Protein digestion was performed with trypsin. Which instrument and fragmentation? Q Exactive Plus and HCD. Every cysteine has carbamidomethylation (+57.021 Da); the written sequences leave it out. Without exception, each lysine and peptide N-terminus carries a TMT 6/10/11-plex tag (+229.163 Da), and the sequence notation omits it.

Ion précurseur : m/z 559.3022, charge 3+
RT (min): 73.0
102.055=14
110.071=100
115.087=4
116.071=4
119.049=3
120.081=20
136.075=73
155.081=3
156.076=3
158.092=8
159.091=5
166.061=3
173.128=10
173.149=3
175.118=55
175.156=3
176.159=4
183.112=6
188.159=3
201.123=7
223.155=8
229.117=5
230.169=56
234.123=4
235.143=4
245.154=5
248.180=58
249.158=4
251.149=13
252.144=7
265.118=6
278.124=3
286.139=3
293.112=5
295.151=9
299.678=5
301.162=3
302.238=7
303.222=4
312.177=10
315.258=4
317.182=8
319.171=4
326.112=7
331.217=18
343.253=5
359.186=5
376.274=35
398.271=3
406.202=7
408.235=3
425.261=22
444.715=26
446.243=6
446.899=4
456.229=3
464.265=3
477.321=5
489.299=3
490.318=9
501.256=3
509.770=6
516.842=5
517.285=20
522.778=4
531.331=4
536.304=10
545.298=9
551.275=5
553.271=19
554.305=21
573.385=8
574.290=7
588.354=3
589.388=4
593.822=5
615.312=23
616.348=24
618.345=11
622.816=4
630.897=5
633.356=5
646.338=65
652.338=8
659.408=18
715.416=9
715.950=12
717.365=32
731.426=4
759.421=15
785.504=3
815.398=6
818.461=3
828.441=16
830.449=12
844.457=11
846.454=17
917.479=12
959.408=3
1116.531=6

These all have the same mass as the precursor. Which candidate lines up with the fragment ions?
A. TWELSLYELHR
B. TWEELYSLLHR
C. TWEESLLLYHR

Candidate A: TWELSLYELHR.

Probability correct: 99%
Peaks accounted for: immonium E = 102.055; immonium H = 110.071; immonium Y = 136.075; y1-NH3 = 158.092; immonium W = 159.091; int LS-CO = 173.128; y1 = 175.118; int LS-H2O = 183.112; int LS = 201.123; int LH-CO = 223.155; intact tag = 230.169; int LH = 251.149; int YE-CO = 265.118; int YE = 293.112; y2-NH3 = 295.151; a1 = 303.222; y2 = 312.177; b1 = 331.217; y5++ = 359.186; y3-NH3 = 408.235; y3 = 425.261; a2 = 489.299; y4 = 554.305; a3 = 618.345; b3 = 646.338; y5 = 717.365; a4 = 731.426; b4 = 759.421; a5 = 818.461; b5-H2O = 828.441; y6 = 830.449; b5 = 846.454; y7 = 917.479